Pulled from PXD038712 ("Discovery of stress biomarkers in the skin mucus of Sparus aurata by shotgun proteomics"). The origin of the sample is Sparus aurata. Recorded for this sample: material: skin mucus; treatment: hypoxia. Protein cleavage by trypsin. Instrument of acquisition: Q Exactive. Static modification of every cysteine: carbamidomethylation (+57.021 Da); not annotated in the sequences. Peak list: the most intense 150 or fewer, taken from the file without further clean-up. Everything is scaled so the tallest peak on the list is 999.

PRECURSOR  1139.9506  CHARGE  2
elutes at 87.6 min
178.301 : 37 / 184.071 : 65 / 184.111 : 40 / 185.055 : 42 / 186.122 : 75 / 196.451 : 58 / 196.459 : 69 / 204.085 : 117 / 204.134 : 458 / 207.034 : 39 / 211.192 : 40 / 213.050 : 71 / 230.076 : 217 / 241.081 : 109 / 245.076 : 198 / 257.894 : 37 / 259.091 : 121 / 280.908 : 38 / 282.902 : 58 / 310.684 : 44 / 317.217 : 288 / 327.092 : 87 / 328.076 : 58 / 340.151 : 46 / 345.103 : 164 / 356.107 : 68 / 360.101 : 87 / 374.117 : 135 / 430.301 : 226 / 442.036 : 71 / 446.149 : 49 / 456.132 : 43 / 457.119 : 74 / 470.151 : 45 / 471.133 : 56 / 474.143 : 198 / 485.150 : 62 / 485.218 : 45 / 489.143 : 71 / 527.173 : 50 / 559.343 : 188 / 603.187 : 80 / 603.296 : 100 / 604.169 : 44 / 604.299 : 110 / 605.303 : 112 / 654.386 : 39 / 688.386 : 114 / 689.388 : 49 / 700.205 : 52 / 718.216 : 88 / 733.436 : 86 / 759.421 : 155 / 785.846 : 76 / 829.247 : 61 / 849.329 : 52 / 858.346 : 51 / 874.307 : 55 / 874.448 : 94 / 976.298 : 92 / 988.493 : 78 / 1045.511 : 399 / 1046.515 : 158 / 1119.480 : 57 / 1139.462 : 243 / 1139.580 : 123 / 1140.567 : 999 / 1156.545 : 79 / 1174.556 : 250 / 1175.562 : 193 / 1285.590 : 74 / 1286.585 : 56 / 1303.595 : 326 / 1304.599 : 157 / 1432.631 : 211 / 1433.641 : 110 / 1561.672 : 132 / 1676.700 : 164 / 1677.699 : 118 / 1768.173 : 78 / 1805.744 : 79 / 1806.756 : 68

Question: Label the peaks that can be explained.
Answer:
ion	m/z
y2	204.134
y3	317.217
y4	430.301
y5	559.343
y6	688.386
y7	759.421
y8	874.448
y9	988.493
y10	1045.511
y11	1174.556
y12	1303.595
y13	1432.631
y14	1561.672
y15	1676.700
y16	1805.744
b2	230.076
b3	345.103
b4	474.143
b5	603.187
b6	718.216
b8	976.298
y2-18	186.122
y11-18	1156.545
y12-18	1285.590
b2-17	213.050
b3-18	327.092
b3-17	328.076
b4-18	456.132
b4-17	457.119
b6-18	700.205
b7-18	829.247
a4	446.149
int EE-18	241.081
int DE	245.076
int EE	259.091
int DEE-18	356.107
int DDE	360.101
int DEE	374.117
int DDEE	489.143
y6 M+1	689.388
y10 M+1	1046.515
y11 M+1	1175.562
y12-18 M+1	1286.585
y12 M+1	1304.599
y13 M+1	1433.641
y15 M+1	1677.699
y16 M+1	1806.756

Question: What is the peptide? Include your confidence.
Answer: NDDEEDEEEEGNDAEELLGK (secure)